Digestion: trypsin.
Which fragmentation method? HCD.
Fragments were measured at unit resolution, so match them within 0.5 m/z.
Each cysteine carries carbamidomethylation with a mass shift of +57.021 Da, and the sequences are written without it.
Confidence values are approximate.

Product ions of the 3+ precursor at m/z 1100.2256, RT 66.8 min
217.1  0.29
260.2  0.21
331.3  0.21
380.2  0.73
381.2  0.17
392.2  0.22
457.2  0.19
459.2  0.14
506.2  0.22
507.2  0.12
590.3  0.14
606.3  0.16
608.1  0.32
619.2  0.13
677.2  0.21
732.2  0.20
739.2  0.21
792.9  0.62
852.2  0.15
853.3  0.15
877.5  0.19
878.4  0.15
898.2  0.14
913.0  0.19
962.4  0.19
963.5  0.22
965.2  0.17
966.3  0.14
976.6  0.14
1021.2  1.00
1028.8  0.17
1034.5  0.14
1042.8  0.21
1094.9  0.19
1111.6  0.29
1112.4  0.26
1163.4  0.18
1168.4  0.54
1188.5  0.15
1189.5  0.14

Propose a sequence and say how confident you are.
TDYIDMLLIHRPDPLMDPEGVAEAFQALK (firm, 99%)

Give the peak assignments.
m/z 380.2: b3
m/z 792.9: b13^2
m/z 608.1: b5
m/z 217.1: b2
m/z 963.5: b16^2
m/z 739.2: b6
m/z 331.3: y3
m/z 1042.8: y19^2
m/z 260.2: y2
m/z 877.5: y8
m/z 381.2: b3 isotope
m/z 606.3: y5
m/z 852.2: b7
m/z 976.6: y9
m/z 459.2: y4

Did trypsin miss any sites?
Zero.